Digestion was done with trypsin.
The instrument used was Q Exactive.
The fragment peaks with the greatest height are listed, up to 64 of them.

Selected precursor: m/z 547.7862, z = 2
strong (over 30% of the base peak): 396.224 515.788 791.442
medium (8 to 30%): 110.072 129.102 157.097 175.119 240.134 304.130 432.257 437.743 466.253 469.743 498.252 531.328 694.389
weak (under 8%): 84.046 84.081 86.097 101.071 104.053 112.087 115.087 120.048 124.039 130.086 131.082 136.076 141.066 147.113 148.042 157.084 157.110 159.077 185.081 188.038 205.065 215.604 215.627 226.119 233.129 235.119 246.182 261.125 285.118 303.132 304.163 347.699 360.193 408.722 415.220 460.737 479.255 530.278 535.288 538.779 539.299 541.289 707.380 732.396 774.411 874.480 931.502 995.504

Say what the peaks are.
y1 175.119, y2 304.163, y3 432.257, y4 531.328, y5 694.389, y5^2+ 347.699, y6 791.442, y6^2+ 396.224, y7^2+ 469.743, y8 995.504, y8^2+ 498.252, b2 157.097, b3 304.130, b8^2+ 460.737, y1-H2O 157.110, y6-NH3 774.411, y7-CH4SO 874.480, y7-CH4SO^2+ 437.743, y8-CH4SO 931.502, y8-CH4SO^2+ 466.253, b3-CH4SO 240.134, a2 129.102, prec-CH4SO^2+ 515.788, prec-H2O^2+ 538.779, int. GM[Oxidation] 205.065, int. PY-CO 233.129, int. PY 261.125, int. PYV 360.193, Imm-E-H2O 84.046, Imm-K-NH3 84.081, Imm-M 104.053, Imm-R-NH3 112.087, Imm-Y 136.076

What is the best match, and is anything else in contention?
VGM[Oxidation]PYVKER
Estimated probability: 99%

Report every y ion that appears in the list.
y1, y2, y3, y4, y5, y6, y7 and y8.

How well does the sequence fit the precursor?
The computed m/z is 547.7868; the error is therefore -1.1 ppm.